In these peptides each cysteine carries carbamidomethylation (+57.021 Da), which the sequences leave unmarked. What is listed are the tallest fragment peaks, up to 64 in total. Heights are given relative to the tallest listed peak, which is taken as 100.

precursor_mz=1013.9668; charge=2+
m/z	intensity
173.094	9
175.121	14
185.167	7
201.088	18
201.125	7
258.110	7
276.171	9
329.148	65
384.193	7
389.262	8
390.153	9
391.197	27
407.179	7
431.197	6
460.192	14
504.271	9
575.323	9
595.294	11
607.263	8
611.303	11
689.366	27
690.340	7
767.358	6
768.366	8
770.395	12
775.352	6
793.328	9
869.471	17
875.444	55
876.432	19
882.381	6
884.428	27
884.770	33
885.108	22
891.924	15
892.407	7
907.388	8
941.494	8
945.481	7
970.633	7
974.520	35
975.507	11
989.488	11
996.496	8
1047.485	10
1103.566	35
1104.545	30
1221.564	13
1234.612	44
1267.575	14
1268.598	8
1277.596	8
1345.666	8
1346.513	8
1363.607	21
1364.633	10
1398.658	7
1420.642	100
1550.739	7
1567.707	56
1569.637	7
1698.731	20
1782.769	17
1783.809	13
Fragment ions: y1 +R at 175.121, y3 +SE at 391.197, y4 +I at 504.271, y5 +A at 575.323, y6 +N at 689.366, y7 +W at 875.444, y8 +V at 974.520, y9 +E at 1103.566, y10 +M at 1234.612, y11 +E at 1363.607, y12 +G at 1420.642, y13 +F at 1567.707, b2 +AE at 201.088, b3 +Q at 329.148, b4 +M at 460.192, b5 +F at 607.263, b7 +GE at 793.328, y13-17 at 1550.739, y13-18^2+ at 775.352, a2 at 173.094, internal-IS at 201.125, internal-EQ at 258.110, internal-QMF at 407.179
Rank 1: AEQMFGEMEVWNAISER
Confidence in the match: 99%
Elemental formula: C87H131N23O29S2; Calculated monoisotopic mass: 2025.8924 Da; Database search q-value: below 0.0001; Neutral mass: 2025.919 Da

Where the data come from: Biological source: Homo sapiens. Sample details: strain: HK-2; material: cells. The digesting enzyme was trypsin. The fragmentation method was HCD, and the measurements were made on Q Exactive.